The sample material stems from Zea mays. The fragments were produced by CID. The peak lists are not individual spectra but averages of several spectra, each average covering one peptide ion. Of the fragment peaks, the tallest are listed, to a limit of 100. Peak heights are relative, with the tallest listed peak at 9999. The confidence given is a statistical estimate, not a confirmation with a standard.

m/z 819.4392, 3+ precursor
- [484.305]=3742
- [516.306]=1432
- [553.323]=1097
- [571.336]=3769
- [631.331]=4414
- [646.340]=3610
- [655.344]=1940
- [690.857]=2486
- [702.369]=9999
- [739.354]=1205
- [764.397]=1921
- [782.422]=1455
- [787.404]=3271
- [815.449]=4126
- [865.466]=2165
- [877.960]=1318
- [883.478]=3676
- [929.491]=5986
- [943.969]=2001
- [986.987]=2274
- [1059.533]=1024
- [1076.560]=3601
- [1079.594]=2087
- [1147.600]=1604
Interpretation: LLSAVSPNTPVTEAFNLADDILR
ID confidence: almost certain
Calculated mass: 2455.2959 Da | Backbone bonds with an ion: 12 of 22
What each peak is:
* 516.306 = y4
* 631.331 = y5
* 702.369 = y6
* 815.449 = y7
* 929.491 = y8
* 1076.560 = y9
* 1147.600 = y10
* 787.404 = y14++
* 986.987 = y18++
* 484.305 = b5
* 571.336 = b6
* 782.422 = b8
* 883.478 = b9
* 1079.594 = b11
* 1059.533 = y9-NH3
* 553.323 = b6-H2O
* 865.466 = b9-H2O